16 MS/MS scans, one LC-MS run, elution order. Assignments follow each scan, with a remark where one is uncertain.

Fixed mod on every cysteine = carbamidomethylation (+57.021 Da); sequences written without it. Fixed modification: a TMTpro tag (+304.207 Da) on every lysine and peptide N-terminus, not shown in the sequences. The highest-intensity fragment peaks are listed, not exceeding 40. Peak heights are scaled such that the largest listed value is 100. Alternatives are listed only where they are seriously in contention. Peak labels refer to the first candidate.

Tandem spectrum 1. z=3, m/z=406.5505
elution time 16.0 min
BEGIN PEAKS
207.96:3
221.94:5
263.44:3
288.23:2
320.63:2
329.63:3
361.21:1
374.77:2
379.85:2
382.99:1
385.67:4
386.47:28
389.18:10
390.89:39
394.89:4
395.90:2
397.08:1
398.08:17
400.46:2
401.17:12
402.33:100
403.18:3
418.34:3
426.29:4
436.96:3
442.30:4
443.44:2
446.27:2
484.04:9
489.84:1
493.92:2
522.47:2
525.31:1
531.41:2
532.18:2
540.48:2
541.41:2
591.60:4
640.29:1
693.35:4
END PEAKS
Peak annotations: {"y(3)": 426.29, "y(4)^2": 263.44, "y(5)^2": 320.63, "b(1)": 418.34, "b(3)": 693.35}
Best match: ICDVNHR - fairly confident, 90%

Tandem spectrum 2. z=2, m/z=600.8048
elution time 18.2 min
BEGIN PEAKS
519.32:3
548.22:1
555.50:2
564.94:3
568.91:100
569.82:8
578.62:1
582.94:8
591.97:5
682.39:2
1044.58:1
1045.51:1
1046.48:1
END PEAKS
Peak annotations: {"y(4)": 519.32, "b(3)": 682.39, "precursor-H2O^2": 591.97}
Best match: M[+15.9949]TEACIR - tentative, 60%

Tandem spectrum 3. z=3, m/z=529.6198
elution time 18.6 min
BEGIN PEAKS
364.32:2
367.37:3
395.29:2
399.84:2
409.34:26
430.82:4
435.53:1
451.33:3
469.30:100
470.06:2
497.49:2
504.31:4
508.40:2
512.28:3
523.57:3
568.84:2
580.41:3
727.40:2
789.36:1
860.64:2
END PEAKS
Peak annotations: {"y(1)": 451.33, "y(2)": 580.41, "y(3)": 727.40, "b(6)^2": 395.29, "b(7)^2": 430.82, "b(8)^2": 504.31}
Best match: NNGGAAAM[+15.9949]EK - fairly confident, 90%

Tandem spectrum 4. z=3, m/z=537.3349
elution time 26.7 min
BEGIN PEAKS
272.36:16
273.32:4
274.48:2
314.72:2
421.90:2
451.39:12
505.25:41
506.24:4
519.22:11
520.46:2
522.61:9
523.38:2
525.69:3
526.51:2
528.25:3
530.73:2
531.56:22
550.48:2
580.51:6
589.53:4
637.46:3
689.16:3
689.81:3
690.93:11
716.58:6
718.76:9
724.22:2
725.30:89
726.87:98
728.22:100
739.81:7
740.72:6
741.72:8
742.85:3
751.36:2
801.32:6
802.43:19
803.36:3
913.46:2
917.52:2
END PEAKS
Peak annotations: {"y(1)": 451.39, "y(3)": 637.46, "y(4)": 751.36, "b(8)^2": 580.51, "b(7)-NH3^2 or y(7)-H2O^2": 522.61}
Best match: SRPLTNSVK - fairly confident, 90%

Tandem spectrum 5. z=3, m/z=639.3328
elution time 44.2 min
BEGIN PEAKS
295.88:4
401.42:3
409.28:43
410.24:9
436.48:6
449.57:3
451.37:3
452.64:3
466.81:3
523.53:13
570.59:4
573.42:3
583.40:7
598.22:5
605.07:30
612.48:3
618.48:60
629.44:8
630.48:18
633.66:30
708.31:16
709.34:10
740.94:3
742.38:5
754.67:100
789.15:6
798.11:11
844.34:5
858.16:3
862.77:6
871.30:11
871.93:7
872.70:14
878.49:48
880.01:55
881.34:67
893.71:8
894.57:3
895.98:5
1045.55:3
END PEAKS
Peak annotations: {"y(3)": 409.28, "y(6)": 708.31, "y(7)": 871.30, "y(7)^2": 436.48, "b(2)^2": 295.88, "b(6)^2": 466.81, "b(7)": 1045.55, "b(7)^2": 523.53, "b(8)^2": 605.07, "b(11)^2": 754.67, "b(12)^2": 798.11, "b(2)-NH3": 573.42, "b(5)-NH3": 844.34, "precursor-H2O^3": 633.66, "y(3) iso1": 410.24, "y(6) iso1": 709.34}
Best match: ERPSSAIYPSDSFR - fairly confident, 90%

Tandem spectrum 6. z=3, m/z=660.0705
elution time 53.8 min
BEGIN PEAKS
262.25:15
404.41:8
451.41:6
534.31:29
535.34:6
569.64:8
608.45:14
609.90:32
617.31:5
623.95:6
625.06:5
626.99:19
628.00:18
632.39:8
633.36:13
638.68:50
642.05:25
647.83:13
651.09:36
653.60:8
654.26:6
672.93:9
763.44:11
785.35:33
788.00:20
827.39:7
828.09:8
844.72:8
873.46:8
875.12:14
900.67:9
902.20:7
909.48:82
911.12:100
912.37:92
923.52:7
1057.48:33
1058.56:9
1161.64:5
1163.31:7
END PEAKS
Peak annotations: {"y(1)": 451.41, "y(4)": 763.44, "y(9)^2": 672.93, "y(11)^2": 788.00, "b(1)": 404.41, "b(8)^2": 608.45, "b(9)-H2O^2": 647.83, "precursor-H2O^3": 654.26}
Best match: VTEQALLRPQSK - fairly confident, 90%

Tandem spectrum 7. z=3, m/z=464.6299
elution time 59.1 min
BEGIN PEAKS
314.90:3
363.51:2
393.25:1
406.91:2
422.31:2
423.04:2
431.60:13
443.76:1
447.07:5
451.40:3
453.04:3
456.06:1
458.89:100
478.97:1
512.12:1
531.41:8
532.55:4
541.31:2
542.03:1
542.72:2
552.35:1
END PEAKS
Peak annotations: {"y(1)": 451.40, "y(5)^2": 431.60, "b(2)": 531.41, "b(5)^2": 406.91, "precursor-H2O^3": 458.89, "b(2) iso1": 532.55}
Best match: LLPPSEK - leaning, 80%

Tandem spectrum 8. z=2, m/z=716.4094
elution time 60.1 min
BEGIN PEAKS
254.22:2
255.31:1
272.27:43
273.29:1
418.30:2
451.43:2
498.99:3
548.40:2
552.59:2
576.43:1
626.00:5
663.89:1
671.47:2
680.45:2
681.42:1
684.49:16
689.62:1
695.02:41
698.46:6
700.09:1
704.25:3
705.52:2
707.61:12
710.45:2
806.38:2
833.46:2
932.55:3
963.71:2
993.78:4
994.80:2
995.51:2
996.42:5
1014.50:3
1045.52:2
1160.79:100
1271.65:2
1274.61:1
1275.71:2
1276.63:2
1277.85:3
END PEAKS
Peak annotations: {"y(2)": 272.27, "b(4)": 705.52, "b(6)": 932.55, "b(8)": 1160.79, "a(3)": 548.40, "precursor-H2O^2": 707.61}
Best match: ATVEQVLDPR - confident, 99%

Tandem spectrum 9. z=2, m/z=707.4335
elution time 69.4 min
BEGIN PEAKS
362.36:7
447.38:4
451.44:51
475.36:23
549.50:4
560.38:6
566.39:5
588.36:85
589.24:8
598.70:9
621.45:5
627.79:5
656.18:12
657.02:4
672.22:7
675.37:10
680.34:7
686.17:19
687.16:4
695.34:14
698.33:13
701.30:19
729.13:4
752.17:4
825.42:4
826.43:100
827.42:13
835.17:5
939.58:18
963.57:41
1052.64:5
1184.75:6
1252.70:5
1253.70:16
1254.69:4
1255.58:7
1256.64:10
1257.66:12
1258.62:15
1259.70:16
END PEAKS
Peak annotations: {"y(1)": 451.44, "y(2)": 566.39, "y(4)": 826.43, "y(5)": 939.58, "y(6)": 1052.64, "b(1)": 362.36, "b(2)": 475.36, "b(3)": 588.36, "b(6)": 963.57, "a(2)": 447.38, "a(3)": 560.38, "precursor-H2O^2": 698.33, "b(3) iso1": 589.24, "y(4) iso1": 827.42}
Best match: GLLPYDK - confident, 99%

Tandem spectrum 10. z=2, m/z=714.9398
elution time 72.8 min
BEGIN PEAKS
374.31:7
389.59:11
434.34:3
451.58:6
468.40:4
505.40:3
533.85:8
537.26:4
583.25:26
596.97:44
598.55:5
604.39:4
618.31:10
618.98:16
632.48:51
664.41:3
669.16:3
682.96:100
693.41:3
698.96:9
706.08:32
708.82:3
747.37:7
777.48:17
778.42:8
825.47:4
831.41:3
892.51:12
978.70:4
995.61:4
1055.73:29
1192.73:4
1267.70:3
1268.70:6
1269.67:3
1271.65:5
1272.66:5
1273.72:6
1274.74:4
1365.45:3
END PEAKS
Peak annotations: {"y(1)": 451.58, "y(2)": 598.55, "y(4)": 825.47, "y(6)": 995.61, "b(2)": 505.40, "b(3)": 604.39, "b(5)": 831.41, "precursor-H2O^2": 706.08}
Best match: EAVNLFK - fairly confident, 90%

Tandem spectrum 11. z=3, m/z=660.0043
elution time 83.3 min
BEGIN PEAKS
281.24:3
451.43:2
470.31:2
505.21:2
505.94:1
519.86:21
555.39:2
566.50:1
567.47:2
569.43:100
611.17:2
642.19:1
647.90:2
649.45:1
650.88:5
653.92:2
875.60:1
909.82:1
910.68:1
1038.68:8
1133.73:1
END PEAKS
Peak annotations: {"y(5)^2": 505.21, "b(6)": 1133.73}
Best match: YLEM[+15.9949]IYSM[+15.9949]CK - fairly confident, 90%

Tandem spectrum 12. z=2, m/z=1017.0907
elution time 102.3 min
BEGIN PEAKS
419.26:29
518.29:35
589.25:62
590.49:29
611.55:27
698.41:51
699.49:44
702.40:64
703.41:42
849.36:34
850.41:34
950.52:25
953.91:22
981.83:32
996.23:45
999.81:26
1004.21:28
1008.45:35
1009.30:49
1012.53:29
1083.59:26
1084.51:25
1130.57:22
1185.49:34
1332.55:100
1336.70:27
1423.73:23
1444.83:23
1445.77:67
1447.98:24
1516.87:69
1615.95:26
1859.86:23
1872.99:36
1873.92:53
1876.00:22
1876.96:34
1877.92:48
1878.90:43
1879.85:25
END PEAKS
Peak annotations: {"y(5)": 611.55, "y(6)": 698.41, "y(9)": 1012.53, "y(10)": 1083.59, "y(13)": 1444.83, "b(1)": 419.26, "b(2)": 518.29, "b(3)": 589.25, "b(4)": 702.40, "b(5)": 849.36, "b(6)": 950.52, "b(13)-NH3": 1615.95, "precursor-H2O^2": 1008.45}
Best match: NVAIFTAGQESPIILR - confident, 99%

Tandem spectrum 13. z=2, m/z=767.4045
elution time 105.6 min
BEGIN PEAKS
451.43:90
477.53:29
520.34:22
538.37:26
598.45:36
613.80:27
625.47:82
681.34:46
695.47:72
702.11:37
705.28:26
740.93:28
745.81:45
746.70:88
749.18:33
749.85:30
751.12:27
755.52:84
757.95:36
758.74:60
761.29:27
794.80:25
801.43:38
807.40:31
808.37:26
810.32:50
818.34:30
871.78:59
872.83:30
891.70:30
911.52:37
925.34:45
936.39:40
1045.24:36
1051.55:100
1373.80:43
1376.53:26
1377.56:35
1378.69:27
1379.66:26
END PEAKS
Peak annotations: {"y(3)": 451.43, "y(4)": 598.45, "b(4)": 807.40, "b(5)": 936.39, "precursor-H2O^2": 758.74}
Best match: QNIFEFFER - fairly confident, 90%

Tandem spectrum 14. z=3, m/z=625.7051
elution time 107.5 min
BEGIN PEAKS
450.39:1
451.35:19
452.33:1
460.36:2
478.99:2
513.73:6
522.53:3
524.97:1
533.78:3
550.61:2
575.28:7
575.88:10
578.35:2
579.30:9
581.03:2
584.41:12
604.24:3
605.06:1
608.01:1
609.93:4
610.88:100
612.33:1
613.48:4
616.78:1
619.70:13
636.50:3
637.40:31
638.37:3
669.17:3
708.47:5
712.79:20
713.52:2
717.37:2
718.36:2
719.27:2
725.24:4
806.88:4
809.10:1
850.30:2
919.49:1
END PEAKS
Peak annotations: {"y(1)": 451.35, "y(2)": 637.40, "y(3)": 708.47, "b(8)^2": 584.41, "b(3)-H2O": 578.35, "b(3)-NH3": 579.30, "b(9)-H2O^2": 610.88, "b(10)^2 or y(9)-H2O^2": 712.79, "y(1) iso1": 452.33, "y(2) iso1": 638.37}
Best match: GAYPIIFTAWK - confident, 99%

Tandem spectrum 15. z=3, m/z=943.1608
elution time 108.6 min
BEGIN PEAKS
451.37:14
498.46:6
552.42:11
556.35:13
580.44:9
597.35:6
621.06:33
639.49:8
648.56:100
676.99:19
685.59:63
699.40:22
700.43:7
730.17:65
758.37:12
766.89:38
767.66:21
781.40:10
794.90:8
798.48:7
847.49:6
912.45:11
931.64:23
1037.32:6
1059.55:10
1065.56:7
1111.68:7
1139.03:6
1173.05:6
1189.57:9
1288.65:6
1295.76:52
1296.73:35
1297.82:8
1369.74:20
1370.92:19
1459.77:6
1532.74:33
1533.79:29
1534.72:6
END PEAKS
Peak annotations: {"y(1)": 451.37, "y(2)": 552.42, "y(3)": 699.40, "y(4)": 798.48, "y(7)": 1111.68, "y(7)^2": 556.35, "y(9)": 1295.76, "y(9)^2": 648.56, "y(10)^2": 730.17, "y(11)^2": 794.90, "b(4)": 781.40, "b(5)": 912.45, "b(8)^2": 621.06, "b(9)": 1369.74, "b(9)^2": 685.59, "b(10)": 1532.74, "b(10)^2": 766.89, "b(17)^2": 1139.03, "b(18)^2": 1189.57, "y(9)-H2O^2": 639.49, "b(10)-H2O^2 or b(10)-NH3^2": 758.37, "y(3) iso1": 700.43, "y(9) iso1": 1296.73, "b(9) iso1": 1370.92, "b(10) iso1": 1533.79}
Best match: FESIMTNLEYPSPSEVFTK - confident, 99%

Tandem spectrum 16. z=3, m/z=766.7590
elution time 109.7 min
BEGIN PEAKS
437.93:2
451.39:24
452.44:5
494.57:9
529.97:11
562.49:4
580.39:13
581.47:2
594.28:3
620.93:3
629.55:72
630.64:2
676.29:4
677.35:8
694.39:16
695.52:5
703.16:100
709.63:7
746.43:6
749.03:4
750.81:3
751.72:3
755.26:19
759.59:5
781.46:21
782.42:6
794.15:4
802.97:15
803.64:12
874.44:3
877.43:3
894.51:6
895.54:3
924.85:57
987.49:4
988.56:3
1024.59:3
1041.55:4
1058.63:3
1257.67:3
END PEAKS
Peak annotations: {"y(1)": 451.39, "y(2)": 580.39, "y(3)": 694.39, "y(4)": 781.46, "y(5)": 894.51, "y(6)": 1041.55, "b(5)": 874.44, "b(6)": 987.49, "b(6)^2": 494.57, "b(7)": 1058.63, "b(7)^2": 529.97, "b(9)": 1257.67, "b(9)^2": 629.55, "b(10)^2": 703.16, "b(11)^2": 759.59, "b(12)^2": 802.97, "b(14)^2": 924.85, "y(3)-H2O": 676.29, "y(3)-NH3": 677.35, "y(6)-NH3": 1024.59, "y(1) iso1": 452.44, "y(2) iso1": 581.47, "y(3) iso1": 695.52, "y(4) iso1": 782.42, "y(5) iso1": 895.54, "b(6) iso1": 988.56}
Best match: SFYTAIAQAFLSNEK - confident, 99%

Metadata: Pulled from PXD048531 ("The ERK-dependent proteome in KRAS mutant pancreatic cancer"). The origin of the sample is Homo sapiens. The study maps ERK-dependent protein and phosphosite changes in KRAS mutant pancreatic cancer cell lines treated with the selective ERK1/2 inhibitor SCH772984 or DMSO for 1 and 24 h. Each cell line forms one TMTpro 16-plex set (quadruplicates per condition and time), fractionated by high-pH reversed phase and analysed for global proteome and Fe-NTA/TiO2-enriched phosphoproteome. Experimental condition: material: cultured cells; health: pancreatic ductal adenocarcinoma (KRAS mutant); extract: total peptides (global proteome); multiplexed conditions: SCH772984 1 uM vs vehicle (DMSO), 1 h and 24 h; fraction: 15. The proteins underwent trypsin digestion. The instrument was Orbitrap Fusion Lumos, and the fragmentation method was CID. Fragments were measured at unit resolution, so match them within 0.5 m/z.